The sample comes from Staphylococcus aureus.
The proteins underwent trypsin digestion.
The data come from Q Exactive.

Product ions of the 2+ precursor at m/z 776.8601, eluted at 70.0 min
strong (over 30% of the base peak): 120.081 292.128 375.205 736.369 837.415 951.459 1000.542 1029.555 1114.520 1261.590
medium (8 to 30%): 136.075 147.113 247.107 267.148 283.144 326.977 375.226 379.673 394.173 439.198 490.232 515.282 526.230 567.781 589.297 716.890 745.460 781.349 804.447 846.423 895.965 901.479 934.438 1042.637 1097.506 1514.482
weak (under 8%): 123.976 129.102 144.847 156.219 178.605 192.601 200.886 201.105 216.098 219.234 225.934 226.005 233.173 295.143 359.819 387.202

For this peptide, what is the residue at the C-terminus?
K, lysine.

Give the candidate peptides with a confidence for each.
SGFFYNTFVDPMK 0.99

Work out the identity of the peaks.
| m/z | ion |
|---|---|
| 120.081 | imm F |
| 129.102 | y1-18 |
| 136.075 | imm Y |
| 147.113 | y1 |
| 216.098 | NT internal |
| 267.148 | FF-28 internal |
| 292.128 | b3 |
| 295.143 | FF internal |
| 375.205 | y3 |
| 439.198 | b4 |
| 490.232 | y4 |
| 526.230 | FYNT internal |
| 589.297 | y5 |
| 736.369 | y6 |
| 837.415 | y7 |
| 934.438 | y8-17 |
| 951.459 | y8 |
| 1114.520 | y9 |
| 1261.590 | y10 |

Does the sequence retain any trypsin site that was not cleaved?
No site was missed.

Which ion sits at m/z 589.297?
m/z 589.297 = y5; the last 5 residues (VDPMK), charge 1+.